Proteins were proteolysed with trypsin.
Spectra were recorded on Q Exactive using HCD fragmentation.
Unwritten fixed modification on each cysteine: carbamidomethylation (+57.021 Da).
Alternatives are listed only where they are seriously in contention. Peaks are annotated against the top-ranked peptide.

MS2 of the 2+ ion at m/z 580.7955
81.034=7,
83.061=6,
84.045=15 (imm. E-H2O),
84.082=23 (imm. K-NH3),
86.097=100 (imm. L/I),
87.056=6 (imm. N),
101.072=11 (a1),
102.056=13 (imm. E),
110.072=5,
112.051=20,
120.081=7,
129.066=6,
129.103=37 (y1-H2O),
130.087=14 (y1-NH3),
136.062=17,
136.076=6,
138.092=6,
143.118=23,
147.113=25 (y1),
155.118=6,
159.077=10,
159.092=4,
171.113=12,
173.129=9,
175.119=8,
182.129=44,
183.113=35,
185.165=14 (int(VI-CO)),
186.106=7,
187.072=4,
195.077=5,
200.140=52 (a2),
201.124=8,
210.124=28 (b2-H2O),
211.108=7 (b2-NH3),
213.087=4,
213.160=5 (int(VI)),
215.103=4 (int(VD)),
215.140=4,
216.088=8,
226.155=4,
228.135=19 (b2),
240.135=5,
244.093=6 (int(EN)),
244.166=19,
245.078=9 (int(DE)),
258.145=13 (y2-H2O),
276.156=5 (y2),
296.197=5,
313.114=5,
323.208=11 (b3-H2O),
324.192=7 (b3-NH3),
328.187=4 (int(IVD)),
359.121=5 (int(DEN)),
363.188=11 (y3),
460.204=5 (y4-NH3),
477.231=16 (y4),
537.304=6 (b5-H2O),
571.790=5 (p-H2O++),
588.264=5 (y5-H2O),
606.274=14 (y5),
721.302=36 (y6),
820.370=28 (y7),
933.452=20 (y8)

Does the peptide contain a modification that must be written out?
None.

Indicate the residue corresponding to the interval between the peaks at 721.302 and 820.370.
Gap 99.068: valine (V), residue mass 99.068.

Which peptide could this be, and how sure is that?
QVIVDENSEK (very high, 99%)

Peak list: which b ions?
b2.